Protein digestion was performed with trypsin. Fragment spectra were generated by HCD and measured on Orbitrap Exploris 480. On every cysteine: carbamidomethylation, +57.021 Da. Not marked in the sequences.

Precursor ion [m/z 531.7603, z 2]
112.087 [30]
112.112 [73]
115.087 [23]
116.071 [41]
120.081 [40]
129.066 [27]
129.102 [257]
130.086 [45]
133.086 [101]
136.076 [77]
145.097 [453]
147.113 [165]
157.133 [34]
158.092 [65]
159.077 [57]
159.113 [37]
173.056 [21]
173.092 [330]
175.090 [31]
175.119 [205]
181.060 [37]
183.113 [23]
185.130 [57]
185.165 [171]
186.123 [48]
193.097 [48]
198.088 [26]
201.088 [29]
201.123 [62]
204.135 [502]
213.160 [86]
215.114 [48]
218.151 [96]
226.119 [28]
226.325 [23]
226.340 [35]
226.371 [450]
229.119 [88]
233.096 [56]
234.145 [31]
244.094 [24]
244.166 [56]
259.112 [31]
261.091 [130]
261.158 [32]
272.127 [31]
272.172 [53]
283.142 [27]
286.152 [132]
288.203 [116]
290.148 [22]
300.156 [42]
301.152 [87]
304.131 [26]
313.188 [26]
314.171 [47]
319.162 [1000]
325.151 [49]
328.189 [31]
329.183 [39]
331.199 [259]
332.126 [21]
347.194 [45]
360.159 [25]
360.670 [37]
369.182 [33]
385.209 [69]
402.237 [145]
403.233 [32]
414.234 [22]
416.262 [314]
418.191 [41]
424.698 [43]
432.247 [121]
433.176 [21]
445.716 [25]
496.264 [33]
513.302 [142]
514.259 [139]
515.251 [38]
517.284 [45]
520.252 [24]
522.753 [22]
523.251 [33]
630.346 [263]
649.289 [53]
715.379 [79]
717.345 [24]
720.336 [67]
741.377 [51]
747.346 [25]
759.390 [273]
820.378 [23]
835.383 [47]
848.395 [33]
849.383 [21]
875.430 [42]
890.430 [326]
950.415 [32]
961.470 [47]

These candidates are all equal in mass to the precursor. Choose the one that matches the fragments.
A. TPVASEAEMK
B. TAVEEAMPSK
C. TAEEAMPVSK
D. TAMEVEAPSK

Result: D, TAMEVEAPSK.

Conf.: 99%
Ion assignments: 129.10 = y(1)-H2O, 130.09 = y(1)-NH3, 145.10 = a(2), 147.11 = y(1), 173.09 = b(2), 234.15 = y(2), 300.16 = VEA internal, 304.13 = b(3), 313.19 = y(3)-H2O, 314.17 = y(3)-NH3, 331.20 = y(3), 332.13 = AME internal, 360.16 = MEV internal, 385.21 = y(4)-NH3, 402.24 = y(4), 433.18 = b(4), 445.72 = y(8)++, 522.75 = precursor-H2O++, 523.25 = precursor-NH3++, 630.35 = y(6), 741.38 = y(7)-H2O, 759.39 = y(7), 890.43 = y(8), 961.47 = y(9)